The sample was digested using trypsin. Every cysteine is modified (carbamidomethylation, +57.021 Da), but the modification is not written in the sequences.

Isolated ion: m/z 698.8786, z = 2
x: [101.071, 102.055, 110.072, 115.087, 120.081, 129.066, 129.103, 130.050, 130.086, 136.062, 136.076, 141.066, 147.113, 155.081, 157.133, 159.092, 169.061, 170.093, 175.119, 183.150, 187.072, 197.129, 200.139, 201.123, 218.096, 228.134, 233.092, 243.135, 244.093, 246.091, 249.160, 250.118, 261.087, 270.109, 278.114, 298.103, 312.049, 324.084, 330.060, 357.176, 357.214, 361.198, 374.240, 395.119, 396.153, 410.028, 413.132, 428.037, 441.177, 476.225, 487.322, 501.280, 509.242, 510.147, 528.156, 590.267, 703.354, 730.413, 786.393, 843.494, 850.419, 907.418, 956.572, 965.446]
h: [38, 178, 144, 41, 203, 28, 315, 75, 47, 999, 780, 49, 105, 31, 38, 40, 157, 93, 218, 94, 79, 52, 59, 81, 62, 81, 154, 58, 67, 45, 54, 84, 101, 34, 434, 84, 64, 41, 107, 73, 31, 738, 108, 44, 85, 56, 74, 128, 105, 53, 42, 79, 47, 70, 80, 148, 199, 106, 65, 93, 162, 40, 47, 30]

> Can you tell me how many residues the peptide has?
11 residues in total.

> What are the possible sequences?
YNYLINELNIK
Probability correct: 0.99

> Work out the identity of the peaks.
imm Y = 136.076 | b2 = 278.114 | y1-H2O = 129.103 | imm E = 102.055 | y3 = 374.240 | y6 = 730.413 | y1 = 147.113 | b3 = 441.177 | b2-NH3 = 261.087 | y7 = 843.494 | a2 = 250.118 | int(INE) = 357.176 | y8 = 956.572 | y1-NH3 = 130.086 | y4 = 487.322 | y3-NH3 = 357.214

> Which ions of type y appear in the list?
y1, y3, y4, y6, y7 and y8.